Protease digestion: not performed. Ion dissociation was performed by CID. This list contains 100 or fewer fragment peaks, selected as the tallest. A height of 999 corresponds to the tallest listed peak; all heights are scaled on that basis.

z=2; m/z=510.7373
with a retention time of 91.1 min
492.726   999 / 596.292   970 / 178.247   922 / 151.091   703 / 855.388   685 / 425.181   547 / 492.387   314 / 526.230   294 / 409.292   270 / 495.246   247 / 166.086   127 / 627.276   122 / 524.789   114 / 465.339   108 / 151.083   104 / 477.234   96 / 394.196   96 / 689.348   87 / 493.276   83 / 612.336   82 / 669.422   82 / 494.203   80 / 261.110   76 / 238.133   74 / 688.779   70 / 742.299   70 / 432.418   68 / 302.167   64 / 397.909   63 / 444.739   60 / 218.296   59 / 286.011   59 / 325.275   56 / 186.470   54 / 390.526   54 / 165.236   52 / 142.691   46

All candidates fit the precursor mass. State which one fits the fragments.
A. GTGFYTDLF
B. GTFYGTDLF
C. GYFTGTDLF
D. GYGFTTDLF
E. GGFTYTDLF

Answer: D
Matches among the b and y ions: 7 for A, 7 for B, 7 for C, 9 for D and 7 for E.

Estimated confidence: 99%
Labelled peaks: y1 (166.086); y3 (394.196); b4 (425.181); y4-H2O (477.234); y4 (495.246); b5 (526.230); y5 (596.292); b6 (627.276); b7 (742.299); b8 (855.388)